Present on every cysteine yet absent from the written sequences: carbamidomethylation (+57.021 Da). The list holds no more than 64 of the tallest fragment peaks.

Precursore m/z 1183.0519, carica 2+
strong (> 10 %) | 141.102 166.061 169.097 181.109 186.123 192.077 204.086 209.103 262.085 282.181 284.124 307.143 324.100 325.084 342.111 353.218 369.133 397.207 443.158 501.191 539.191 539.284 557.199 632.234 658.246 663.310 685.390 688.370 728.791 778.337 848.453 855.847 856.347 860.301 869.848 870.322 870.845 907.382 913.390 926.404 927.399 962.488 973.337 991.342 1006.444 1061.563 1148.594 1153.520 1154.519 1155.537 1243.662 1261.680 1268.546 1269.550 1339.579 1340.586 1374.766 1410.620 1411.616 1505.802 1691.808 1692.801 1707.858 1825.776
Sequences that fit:
#1 STGKPTLYNVSLIMSDTGGTCY	99%
Theoretical neutral mass: 2364.0977 Da
Share of listed intensity explained: 36%
Protein: Immunoglobulin heavy constant mu (Ighm, P01872)
Position in protein: 433-454
Taxon: Mus musculus
Precursor neutral mass: 2364.089 Da
Stretches of unproven order: S1-L7, S15-D16, C21-Y22
Peak identities:
y2	342.111
b13	1374.766
b10	1061.563
b12	1261.680
b14	1505.802
b8	848.453
y9	991.342
PTLYNV internal	688.370
b7	685.390
y6	658.246
b9	962.488
b16	1707.858
y3	443.158
b11	1148.594
y2-H2O	324.100
y5	557.199
b12-H2O	1243.662
y9-H2O	973.337
y8	860.301
y5-H2O	539.191

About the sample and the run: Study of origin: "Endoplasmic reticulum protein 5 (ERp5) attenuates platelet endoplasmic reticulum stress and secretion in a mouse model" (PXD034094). Source organism: Mus musculus. Experimental condition: genotype: wild type; material: platelet releasate; treatment: thrombin 0.5 U/ml; time: 5 min; sex: male. Proteins were cut into peptides with trypsin. Mass spectrometer: Q Exactive HF. Fragmentation method: HCD.